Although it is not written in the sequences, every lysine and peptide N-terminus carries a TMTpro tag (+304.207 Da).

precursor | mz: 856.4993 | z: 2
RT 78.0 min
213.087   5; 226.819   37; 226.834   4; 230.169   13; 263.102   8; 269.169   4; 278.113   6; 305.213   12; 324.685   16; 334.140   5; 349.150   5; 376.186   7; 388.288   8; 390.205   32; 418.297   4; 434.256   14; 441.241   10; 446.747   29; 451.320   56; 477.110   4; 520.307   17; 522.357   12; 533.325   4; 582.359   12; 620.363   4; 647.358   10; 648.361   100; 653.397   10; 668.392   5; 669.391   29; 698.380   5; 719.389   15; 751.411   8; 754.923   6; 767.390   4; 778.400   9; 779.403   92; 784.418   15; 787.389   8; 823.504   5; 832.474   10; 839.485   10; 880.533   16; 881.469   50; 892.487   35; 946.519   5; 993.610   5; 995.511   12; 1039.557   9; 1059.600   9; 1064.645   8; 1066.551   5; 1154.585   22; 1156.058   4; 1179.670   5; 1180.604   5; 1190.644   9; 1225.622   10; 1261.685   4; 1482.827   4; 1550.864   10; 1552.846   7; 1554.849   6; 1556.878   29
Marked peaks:
ion	m/z
cleaved tag	305.213
b(1)	434.256
y(1)	451.320
y(2)	522.357
b(2)	533.325
a(3)	620.363
b(3)	648.361
y(3)	653.397
b(4)	719.389
y(5)	823.504
b(5)	832.474
y(6)	880.533
b(7)	946.519
y(7)	993.610
b(8)	1059.600
y(8)	1064.645
y(9)	1179.670
b(9)	1190.644
b(10)	1261.685
Assignment: EVDALGGLMAK
How sure: 0.99
Calculated monoisotopic mass: 1710.9835 Da; Mass error: +0.3 ppm; Matched intensity: 32%; Cleavages seen: 10 of 10; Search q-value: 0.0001; Order taken from the database: none

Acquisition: Proteins were digested with trypsin. Spectra were acquired on Orbitrap Fusion Lumos.